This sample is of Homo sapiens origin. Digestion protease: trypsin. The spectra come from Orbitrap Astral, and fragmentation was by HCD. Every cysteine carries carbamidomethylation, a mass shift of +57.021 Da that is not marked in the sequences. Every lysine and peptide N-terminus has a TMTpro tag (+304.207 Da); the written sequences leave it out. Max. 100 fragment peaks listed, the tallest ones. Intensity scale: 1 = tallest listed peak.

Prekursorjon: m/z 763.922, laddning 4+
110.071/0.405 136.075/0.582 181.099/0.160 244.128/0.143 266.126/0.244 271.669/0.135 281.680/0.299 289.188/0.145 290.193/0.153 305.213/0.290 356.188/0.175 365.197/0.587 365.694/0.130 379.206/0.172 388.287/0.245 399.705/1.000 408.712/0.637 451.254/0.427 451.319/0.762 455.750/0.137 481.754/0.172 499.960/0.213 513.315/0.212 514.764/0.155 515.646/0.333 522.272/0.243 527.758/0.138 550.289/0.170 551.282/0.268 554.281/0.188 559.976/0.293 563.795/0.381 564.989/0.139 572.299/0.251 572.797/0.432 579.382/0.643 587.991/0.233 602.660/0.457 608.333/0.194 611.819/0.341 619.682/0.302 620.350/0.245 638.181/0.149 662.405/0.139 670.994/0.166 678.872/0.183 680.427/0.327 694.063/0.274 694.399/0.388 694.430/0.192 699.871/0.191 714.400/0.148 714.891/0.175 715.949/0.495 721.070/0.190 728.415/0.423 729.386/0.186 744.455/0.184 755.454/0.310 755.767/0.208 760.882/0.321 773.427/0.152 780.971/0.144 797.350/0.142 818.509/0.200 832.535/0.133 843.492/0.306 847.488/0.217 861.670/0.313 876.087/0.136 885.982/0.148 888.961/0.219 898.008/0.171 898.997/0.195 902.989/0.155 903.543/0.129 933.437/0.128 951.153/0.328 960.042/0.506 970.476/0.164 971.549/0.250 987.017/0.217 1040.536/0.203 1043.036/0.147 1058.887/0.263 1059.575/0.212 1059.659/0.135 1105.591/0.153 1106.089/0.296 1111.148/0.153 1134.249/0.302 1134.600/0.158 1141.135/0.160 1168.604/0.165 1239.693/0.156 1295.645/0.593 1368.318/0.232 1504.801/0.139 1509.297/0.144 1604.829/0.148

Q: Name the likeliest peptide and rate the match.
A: AHTDSLNTLVALHQLYQYTQK
Confidence in the match: 0.99

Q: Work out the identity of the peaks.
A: 110.071 is Imm-H; 136.075 is Imm-Y; 281.680 is y2-NH3++; 290.193 is y2++; 305.213 is whole tag; 356.188 is b4-H2O++; 365.197 is b4++; 379.206 is internal-LHQ; 399.705 is b5-H2O++; 408.712 is b5++; 451.319 is y1+; 513.315 is b2+; 522.272 is b7++; 559.976 is b13+++; 563.795 is b8-H2O++; 572.797 is b8++; 579.382 is y2+; 602.660 is b14+++; 662.405 is y3-H2O+; 678.872 is b10++; 680.427 is y3+; 714.400 is b11++; 729.386 is b4+; 843.492 is y4+; 960.042 is b15++; 971.549 is y5+; 1105.591 is b17++; 1106.089 is b17++ isotope; 1134.600 is y6+

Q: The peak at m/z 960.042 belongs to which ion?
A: m/z 960.042 represents b15++, namely the first 15 residues (AHTDSLNTLVALHQL), charge 2+.